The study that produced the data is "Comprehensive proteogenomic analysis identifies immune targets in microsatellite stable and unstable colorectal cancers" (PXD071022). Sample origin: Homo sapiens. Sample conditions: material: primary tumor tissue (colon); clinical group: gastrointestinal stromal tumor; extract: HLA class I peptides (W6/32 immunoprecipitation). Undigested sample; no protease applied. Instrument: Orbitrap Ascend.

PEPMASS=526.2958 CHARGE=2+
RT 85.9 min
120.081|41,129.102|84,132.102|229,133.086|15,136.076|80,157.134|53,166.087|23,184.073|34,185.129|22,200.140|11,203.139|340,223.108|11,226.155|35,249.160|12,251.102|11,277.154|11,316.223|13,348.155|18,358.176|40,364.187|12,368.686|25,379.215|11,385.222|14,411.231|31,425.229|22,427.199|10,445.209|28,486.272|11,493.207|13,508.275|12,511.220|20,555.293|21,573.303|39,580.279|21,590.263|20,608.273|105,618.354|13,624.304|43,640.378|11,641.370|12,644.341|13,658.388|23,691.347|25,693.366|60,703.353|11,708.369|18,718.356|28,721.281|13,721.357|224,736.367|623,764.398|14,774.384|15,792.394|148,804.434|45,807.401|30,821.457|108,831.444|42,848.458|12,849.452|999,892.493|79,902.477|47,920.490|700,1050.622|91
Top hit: KPPYSYIAL, probability 99%
Monoisotopic mass: 1050.5750 Da
Mass error: +2.0 ppm
Intensity explained: 81%
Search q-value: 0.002
Annotation: y1 = 132.10, y2 = 203.14, y3 = 316.22, b2 = 226.16, b4 = 486.27, b5 = 573.30, b6 = 736.37, b6++ = 368.69, b7 = 849.45, b7++ = 425.23, b8 = 920.49, y2-H2O = 185.13, b5-H2O = 555.29, b6-H2O = 718.36, b7-H2O = 831.44, b8-H2O = 902.48, a6 = 708.37, a7 = 821.46, a8 = 892.49, internal-YS-CO = 223.11, internal-YI-CO = 249.16, internal-YS = 251.10, internal-YI = 277.15, internal-PYS = 348.16, internal-PPY = 358.18, internal-SYI = 364.19, internal-PPYS = 445.21, internal-PYSY = 511.22, internal-PPYSY = 608.27, internal-PYSYI = 624.30, internal-PPYSYI = 721.36, immonium Y = 136.08